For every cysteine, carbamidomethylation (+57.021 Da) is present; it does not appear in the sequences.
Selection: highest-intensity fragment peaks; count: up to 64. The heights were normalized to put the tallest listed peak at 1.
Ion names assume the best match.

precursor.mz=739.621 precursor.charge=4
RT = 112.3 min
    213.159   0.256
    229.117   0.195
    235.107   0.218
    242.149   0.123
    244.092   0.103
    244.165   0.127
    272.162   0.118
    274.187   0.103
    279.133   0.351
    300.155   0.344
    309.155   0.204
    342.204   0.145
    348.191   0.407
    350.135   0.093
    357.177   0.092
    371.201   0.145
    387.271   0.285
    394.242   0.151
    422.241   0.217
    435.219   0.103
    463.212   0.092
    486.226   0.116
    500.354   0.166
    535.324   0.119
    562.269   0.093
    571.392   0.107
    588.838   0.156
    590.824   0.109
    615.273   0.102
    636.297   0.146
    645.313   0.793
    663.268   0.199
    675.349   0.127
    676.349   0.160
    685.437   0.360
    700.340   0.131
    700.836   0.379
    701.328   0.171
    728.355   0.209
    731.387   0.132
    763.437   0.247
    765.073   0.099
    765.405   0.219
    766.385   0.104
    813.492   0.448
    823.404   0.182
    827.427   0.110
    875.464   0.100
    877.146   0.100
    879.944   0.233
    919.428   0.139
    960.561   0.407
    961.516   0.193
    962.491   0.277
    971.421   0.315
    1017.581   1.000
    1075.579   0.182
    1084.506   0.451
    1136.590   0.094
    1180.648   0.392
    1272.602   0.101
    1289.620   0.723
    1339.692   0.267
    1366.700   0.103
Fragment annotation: 371.201 -> y3; 486.226 -> y4; 615.273 -> y5; 728.355 -> y6; 827.427 -> y7; 1289.620 -> y12; 645.313 -> y12 2+; 823.404 -> y15 2+; 879.944 -> y16 2+; 765.073 -> y21 3+; 663.268 -> b7; 971.421 -> b10; 1084.506 -> b11; 235.107 -> y4-NH3 2+; 1272.602 -> y12-NH3; 700.340 -> y13-H2O 2+; 700.836 -> y13-NH3 2+; 244.092 -> internal GEG; 309.155 -> internal PPN; 342.204 -> internal ILD; 350.135 -> internal EGY; 357.177 -> internal DIQ; 422.241 -> internal PPNI; 535.324 -> internal PPNII; 562.269 -> internal PGGNHV; 765.405 -> y21 3+ isotope
Call: GAGEGYQPPNIILDIQPGGNHVIEDSHK
How sure: 90%
Modified residues: none | Calculated monoisotopic mass: 2954.4522 Da | Intensity explained: 41% | Bond coverage: 11 of 27 | Source protein: Prolyl endopeptidase-like (Prepl, Q8C167) | Stretches of unproven order: G1-Q7, P8-N10, D14-Q16, P17-H21, S26-K28
Probable second peptide in the scan: LGEYGFQNAILVR (2+, m/z 740.40): 274.187 -> y2; 300.155 -> b3; 387.271 -> y3; 500.354 -> y4; 571.392 -> y5; 685.437 -> y6; 813.492 -> y7; 960.561 -> y8; 1017.581 -> y9; 1180.648 -> y10

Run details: Species: Mus musculus. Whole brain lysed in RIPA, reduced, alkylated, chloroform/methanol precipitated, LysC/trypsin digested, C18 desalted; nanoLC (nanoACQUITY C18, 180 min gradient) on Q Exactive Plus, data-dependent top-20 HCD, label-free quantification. Recorded for this sample: material: whole brain; genotype: wild type (Grb2 fl/fl control). The protease here was trypsin. Tandem mass spectra were obtained on Q Exactive Plus by means of HCD fragmentation.